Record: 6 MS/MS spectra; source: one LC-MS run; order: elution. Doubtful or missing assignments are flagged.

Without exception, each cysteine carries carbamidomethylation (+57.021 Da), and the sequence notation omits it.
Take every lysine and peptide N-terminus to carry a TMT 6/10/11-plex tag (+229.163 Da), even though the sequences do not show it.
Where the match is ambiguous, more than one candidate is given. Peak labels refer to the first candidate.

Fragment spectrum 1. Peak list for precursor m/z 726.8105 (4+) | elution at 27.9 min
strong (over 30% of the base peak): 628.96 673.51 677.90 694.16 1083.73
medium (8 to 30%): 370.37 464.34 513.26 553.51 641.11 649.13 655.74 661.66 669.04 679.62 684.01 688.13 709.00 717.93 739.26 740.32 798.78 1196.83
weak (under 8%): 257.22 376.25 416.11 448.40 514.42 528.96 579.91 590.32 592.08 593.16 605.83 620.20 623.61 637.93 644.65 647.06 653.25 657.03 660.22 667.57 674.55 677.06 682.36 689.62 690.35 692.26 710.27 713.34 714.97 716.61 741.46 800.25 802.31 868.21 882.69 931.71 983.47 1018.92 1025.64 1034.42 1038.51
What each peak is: 370.37 y7^2; 416.11 y4; 448.40 b6^2; 513.26 y5; 514.42 y5+i; 579.91 b9-H3PO4^2; 605.83 y12-H3PO4^2; 628.96 b9^2; 690.35 y13^2; 739.26 y7; 740.32 y7+i; 798.78 b13^2; 983.47 b16^2; 1018.92 b17^2; 1034.42 b18-H3PO4^2; 1083.73 b18^2; 1196.83 b20^2
Shortlist:
#1 REEGPPPPS(+79.97)PDGASS(+79.97)DAEPEPPSGR | low, 50%
#2 REEGPPPPS(+79.97)PDGAS(+79.97)SDAEPEPPSGR | low, 50%
The site of the modification is ambiguous.
Measured neutral mass: 2903.213 Da

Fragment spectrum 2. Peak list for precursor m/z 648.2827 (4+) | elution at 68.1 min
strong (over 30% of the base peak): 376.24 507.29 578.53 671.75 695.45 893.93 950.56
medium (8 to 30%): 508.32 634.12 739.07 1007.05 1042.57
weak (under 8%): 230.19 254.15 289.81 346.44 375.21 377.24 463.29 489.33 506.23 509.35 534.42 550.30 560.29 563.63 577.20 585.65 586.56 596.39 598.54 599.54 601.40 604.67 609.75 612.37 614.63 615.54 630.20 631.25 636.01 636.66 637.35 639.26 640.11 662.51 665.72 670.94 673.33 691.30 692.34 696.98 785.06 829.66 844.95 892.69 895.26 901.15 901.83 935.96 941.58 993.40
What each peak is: 289.81 y3^2; 346.44 y4^2; 376.24 y1; 377.24 y1+i; 507.29 y2; 508.32 y2+i; 578.53 y3; 691.30 y4; 692.34 y4+i; 844.95 b12-H3PO4^2; 893.93 b12^2; 901.83 b13-H3PO4^2; 950.56 b13^2; 1007.05 b14^2; 1042.57 b15^2
Shortlist:
#1 NDREYDS(+79.97)GDT(+79.97)DEIIAMK | low, 45%
#2 NDREY(+79.97)DS(+79.97)GDTDEIIAMK | low, 40%
#3 NDREY(+79.97)DSGDT(+79.97)DEIIAMK | very low, 10%
The site of the modification is ambiguous.
Measured neutral mass: 2589.102 Da

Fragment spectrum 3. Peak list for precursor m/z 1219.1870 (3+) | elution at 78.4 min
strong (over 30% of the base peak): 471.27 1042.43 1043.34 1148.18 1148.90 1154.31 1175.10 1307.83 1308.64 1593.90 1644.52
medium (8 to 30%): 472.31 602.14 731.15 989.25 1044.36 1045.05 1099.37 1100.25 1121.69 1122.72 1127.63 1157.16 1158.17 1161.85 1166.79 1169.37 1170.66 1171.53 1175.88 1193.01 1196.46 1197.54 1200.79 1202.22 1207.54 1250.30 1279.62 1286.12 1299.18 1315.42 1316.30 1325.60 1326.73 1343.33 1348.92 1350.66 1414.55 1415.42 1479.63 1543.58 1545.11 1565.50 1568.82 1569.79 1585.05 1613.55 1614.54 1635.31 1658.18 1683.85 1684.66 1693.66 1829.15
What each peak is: 471.27 b2; 472.31 b2+i; 602.14 y6; 731.15 y7; 989.25 y9; 1042.43 b7; 1045.05 y20-H3PO4^2; 1099.37 b8; 1100.25 b8+i; 1148.90 b20-H3PO4^2; 1161.85 b19^2; 1196.46 b9; 1307.83 y25^2; 1315.42 y13-H2O or y26-H3PO4^2; 1325.60 b10; 1326.73 b10+i; 1613.55 b28^2
Shortlist:
#1 LQPPS(+79.97)PLGPEGSVEES(+79.97)EAEASGEEEEGDGTPR | low, 55%
#2 LQPPS(+79.97)PLGPEGSVEESEAEAS(+79.97)GEEEEGDGTPR | very low, 20%
#3 LQPPS(+79.97)PLGPEGS(+79.97)VEESEAEASGEEEEGDGTPR | very low, 10%
The site of the modification is ambiguous.
Measured neutral mass: 3654.539 Da

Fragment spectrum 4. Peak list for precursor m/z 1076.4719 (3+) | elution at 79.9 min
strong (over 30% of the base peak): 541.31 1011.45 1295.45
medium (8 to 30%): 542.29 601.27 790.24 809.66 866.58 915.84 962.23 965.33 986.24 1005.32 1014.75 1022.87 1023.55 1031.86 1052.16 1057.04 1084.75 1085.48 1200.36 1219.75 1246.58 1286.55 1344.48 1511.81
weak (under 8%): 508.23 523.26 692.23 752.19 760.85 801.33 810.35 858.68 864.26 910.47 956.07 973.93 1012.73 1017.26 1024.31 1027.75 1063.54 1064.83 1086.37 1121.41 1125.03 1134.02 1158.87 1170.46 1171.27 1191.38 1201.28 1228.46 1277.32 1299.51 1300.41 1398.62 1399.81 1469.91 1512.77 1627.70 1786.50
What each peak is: 508.23 b2; 523.26 y5-H2O; 541.31 y5; 542.29 y5+i; 601.27 y11^2; 692.23 b4-H3PO4; 752.19 b9-H3PO4^2; 790.24 b4; 801.33 b9^2; 809.66 b10-H3PO4^2; 864.26 b6-H3PO4; 866.58 b11-H3PO4^2; 915.84 b12-H3PO4^2 or b11^2; 962.23 b6; 965.33 b12^2 or b13-H3PO4^2; 1005.32 b13-H2O^2; 1014.75 b13^2; 1022.87 b14-H3PO4^2; 1084.75 y18-H3PO4^2; 1085.48 y10; 1086.37 y10+i; 1121.41 b15^2; 1134.02 y18^2; 1170.46 y20-H3PO4^2; 1219.75 y20^2; 1286.55 b18^2; 1295.45 b19-H3PO4^2; 1299.51 y12; 1344.48 b19^2; 1398.62 y13; 1511.81 y14; 1512.77 y14+i
Shortlist:
#1 YDS(+79.97)DGDKS(+79.97)DDLVVDVSNEDPATPR | high, 99%
Theoretical neutral mass: 3226.3998 Da | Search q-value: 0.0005 | Measured neutral mass: 3226.394 Da | Order not fixed by the main ion series: Y1-D2, S3-D4, G5-D6, K7-D9, S16-E18, P20-R24

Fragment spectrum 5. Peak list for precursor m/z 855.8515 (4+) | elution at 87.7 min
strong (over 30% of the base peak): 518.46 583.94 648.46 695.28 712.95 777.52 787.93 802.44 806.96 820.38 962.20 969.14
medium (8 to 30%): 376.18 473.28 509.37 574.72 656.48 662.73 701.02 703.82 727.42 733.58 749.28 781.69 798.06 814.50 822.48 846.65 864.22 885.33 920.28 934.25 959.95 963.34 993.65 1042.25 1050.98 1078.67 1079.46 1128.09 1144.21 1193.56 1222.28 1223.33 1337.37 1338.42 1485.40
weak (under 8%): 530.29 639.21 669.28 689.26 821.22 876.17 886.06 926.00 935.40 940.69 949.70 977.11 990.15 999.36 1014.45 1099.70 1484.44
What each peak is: 376.18 y1; 473.28 y2; 518.46 y7^2; 530.29 b7^2; 583.94 y8^2; 648.46 y9^2; 669.28 b9^2; 695.28 y15^3; 712.95 y10^2; 749.28 b5-H3PO4; 777.52 y11^2; 787.93 y17^3 or y18-H3PO4^3; 820.38 y18^3; 864.22 b6-H3PO4; 885.33 y13^2 or b13-H3PO4^2; 934.25 b13^2 or a6; 949.70 b14-H3PO4^2; 959.95 y14-H2O^2; 962.20 b6; 963.34 b6+i; 969.14 y14^2; 993.65 y15-H3PO4^2 or y23-H3PO4^3; 1014.45 b15-H3PO4^2; 1042.25 y15^2 or b7-NH3; 1050.98 y16-H3PO4^2; 1078.67 b16-H3PO4^2; 1099.70 y16^2; 1128.09 b16^2; 1144.21 b17-H3PO4^2; 1193.56 b17^2; 1222.28 b8; 1223.33 b8+i; 1337.37 b9; 1338.42 b9+i; 1484.44 b10
Shortlist:
#1 DGDS(+79.97)YDPYDFS(+79.97)DTEEEMPQVHTPK | medium, 70%
#2 DGDS(+79.97)YDPYDFSDT(+79.97)EEEMPQVHTPK | very low, 20%
The site of the modification is ambiguous.
Measured neutral mass: 3419.377 Da

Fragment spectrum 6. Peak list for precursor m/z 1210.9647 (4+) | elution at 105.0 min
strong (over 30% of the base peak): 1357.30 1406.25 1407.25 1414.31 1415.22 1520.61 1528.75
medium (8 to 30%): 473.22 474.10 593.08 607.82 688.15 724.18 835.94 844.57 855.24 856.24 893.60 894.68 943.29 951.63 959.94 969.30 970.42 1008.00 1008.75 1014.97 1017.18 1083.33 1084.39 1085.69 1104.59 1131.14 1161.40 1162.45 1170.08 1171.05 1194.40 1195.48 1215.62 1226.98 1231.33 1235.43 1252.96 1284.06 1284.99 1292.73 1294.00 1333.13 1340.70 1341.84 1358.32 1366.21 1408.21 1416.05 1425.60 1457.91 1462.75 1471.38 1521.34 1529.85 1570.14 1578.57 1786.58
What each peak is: 473.22 y4; 474.10 y4+i; 593.08 b3; 724.18 b4; 855.24 b5; 856.24 b5+i; 969.30 b6; 1014.97 y14^2; 1083.33 b7; 1161.40 b19-H2O^2; 1414.31 y22^2; 1520.61 y11-H3PO4; 1786.58 b14
Shortlist:
#1 FSEMMNNMGGDEDVDLPEVDGADDDS(+79.97)QDS(+79.97)DDEKM(+15.99)PDLE | fairly high, 85%
Theoretical neutral mass: 4839.8512 Da | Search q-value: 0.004 | Measured neutral mass: 4839.830 Da | Order not fixed by the main ion series: F1-E3, M8-V14, D15-L16, P17-D24, D25-M34, P35-E38

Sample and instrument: Source species: Homo sapiens. Conditions of this sample: strain: HEK293T; material: cells; extract: phosphopeptide enrichment (Fe-NTA); fraction: 2. Digestion enzyme: trypsin. Fragmentation was carried out by CID, with Orbitrap Fusion Lumos as the instrument. Low-resolution MS/MS; allow 0.5 m/z on fragment masses.